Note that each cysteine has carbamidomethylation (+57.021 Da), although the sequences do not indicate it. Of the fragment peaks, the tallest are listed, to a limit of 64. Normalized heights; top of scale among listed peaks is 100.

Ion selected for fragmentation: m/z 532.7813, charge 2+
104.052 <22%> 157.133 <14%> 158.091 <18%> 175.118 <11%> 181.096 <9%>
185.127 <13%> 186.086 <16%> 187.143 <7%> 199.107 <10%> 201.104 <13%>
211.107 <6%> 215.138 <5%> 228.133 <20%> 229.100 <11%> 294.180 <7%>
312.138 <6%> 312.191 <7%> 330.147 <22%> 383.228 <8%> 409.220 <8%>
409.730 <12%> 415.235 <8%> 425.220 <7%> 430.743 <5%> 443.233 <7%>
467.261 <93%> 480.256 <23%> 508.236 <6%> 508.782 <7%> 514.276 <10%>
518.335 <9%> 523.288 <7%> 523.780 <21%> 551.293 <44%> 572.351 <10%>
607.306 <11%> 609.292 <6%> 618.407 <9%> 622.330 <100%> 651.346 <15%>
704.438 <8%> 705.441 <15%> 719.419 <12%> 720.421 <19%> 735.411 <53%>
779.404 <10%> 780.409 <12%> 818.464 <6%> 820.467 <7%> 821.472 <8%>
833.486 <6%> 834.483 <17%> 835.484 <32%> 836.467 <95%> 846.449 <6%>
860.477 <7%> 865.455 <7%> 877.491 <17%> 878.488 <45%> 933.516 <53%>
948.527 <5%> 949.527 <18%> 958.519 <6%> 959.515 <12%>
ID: MPTLAAAAYR
Confidence: almost certain
Alternative assignments: nothing close
PTMs: none; Explained intensity: 64%; Bond coverage: 8 of 9; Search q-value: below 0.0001; Protein's organism: Ferrimicrobium acidiphilum; Residues the ladder does not order: A8-Y9
Peaks accounted for:
104.052 <22%> [immonium M] 157.133 <14%> [LA-CO internal] 158.091 <18%> [y1-NH3] 175.118 <11%> [y1] 181.096 <9%> [PT-H2O internal]
185.127 <13%> [LA internal] 186.086 <16%> [unknown] 187.143 <7%> [TL-CO internal] 199.107 <10%> [PT internal] 201.104 <13%> [a2]
211.107 <6%> [unknown] 215.138 <5%> [TL internal] 228.133 <20%> [unknown] 229.100 <11%> [b2] 294.180 <7%> [PTL-H2O internal]
312.138 <6%> [b3-H2O] 312.191 <7%> [PTL internal] 330.147 <22%> [b3] 383.228 <8%> [PTLA internal] 409.220 <8%> [y3]
409.730 <12%> [y8-H2O^2] 415.235 <8%> [a4] 425.220 <7%> [b4-H2O] 430.743 <5%> [unknown] 443.233 <7%> [b4]
467.261 <93%> [y9^2] 480.256 <23%> [y4] 508.236 <6%> [unknown] 508.782 <7%> [unknown] 514.276 <10%> [b5]
518.335 <9%> [unknown] 523.288 <7%> [unknown] 523.780 <21%> [prec-H2O^2] 551.293 <44%> [y5] 572.351 <10%> [unknown]
607.306 <11%> [unknown] 609.292 <6%> [unknown] 618.407 <9%> [unknown] 622.330 <100%> [y6] 651.346 <15%> [unknown]
704.438 <8%> [unknown] 705.441 <15%> [unknown] 719.419 <12%> [unknown] 720.421 <19%> [unknown] 735.411 <53%> [y7]
779.404 <10%> [unknown] 780.409 <12%> [unknown] 818.464 <6%> [unknown] 820.467 <7%> [unknown] 821.472 <8%> [unknown]
833.486 <6%> [unknown] 834.483 <17%> [unknown] 835.484 <32%> [unknown] 836.467 <95%> [y8] 846.449 <6%> [unknown]
860.477 <7%> [unknown] 865.455 <7%> [unknown] 877.491 <17%> [unknown] 878.488 <45%> [unknown] 933.516 <53%> [y9]
948.527 <5%> [unknown] 949.527 <18%> [unknown] 958.519 <6%> [unknown] 959.515 <12%> [unknown]

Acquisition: Organism of origin: Ferrimicrobium acidiphilum DSM 19497. Experimental condition: strain: DSM 19497; material: cells. Protease for the digest: trypsin. Spectra from Orbitrap Fusion, fragmentation method HCD.